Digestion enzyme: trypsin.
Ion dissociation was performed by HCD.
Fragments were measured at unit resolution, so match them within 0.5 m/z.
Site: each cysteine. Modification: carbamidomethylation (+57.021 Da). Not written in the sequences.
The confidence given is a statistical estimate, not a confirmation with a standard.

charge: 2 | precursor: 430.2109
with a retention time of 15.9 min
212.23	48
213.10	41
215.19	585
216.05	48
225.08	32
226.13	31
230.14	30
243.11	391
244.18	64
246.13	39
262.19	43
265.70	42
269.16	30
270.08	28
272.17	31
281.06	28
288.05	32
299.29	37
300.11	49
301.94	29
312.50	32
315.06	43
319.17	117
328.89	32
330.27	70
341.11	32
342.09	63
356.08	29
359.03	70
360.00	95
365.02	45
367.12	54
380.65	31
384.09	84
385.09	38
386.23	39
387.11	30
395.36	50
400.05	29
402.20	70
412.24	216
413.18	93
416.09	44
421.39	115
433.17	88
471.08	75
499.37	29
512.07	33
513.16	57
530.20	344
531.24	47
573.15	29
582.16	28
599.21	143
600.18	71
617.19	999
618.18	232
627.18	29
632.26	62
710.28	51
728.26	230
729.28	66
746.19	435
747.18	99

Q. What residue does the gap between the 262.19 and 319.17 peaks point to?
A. Gap 56.98: glycine (G), residue mass 57.02.

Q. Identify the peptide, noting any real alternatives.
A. IESPNGDK
Probability correct: 0.99

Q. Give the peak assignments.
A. 617.19 y6; 215.19 a2; 746.19 y7; 243.11 b2; 530.20 y5; 618.18 y6 13C; 728.26 y7-18; 599.21 y6-18; 319.17 y3; 421.39 precursor-18^2+; 747.18 y7 13C; 433.17 y4; 531.24 y5 13C; 262.19 y2; 225.08 b2-18